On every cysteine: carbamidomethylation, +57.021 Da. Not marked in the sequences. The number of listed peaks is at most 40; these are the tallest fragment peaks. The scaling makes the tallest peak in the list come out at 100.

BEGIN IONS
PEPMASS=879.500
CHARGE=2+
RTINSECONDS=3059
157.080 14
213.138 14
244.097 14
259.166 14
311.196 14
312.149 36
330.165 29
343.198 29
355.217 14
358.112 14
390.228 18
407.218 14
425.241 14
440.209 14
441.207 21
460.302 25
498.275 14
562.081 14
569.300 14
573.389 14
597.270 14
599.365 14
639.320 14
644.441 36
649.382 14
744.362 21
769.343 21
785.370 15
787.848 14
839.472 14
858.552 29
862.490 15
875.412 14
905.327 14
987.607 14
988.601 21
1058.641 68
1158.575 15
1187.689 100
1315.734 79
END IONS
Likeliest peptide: DLTLQEAETIALSILK
Confidence in the match: confident
Mods: none
Backbone bonds with an ion: 8 of 15
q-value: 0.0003
Precursor neutral mass: 1756.985 Da
Residues whose order the peaks leave open: D1-T3, T9-I10, L12-K16
Interpreted peaks:
330.165 → b3
343.198 → int TLQ
425.241 → b4-H2O
573.389 → y5
644.441 → y6
649.382 → y12-H2O^2
858.552 → y8
987.607 → y9
1058.641 → y10
1187.689 → y11
1315.734 → y12

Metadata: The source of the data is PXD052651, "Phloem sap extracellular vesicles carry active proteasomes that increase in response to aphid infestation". Material from Cucumis melo var. momordica was analysed. Experimental condition: material: phloem sap extracellular vesicles. The proteins were cleaved with trypsin. MS instrument: TripleTOF 5600.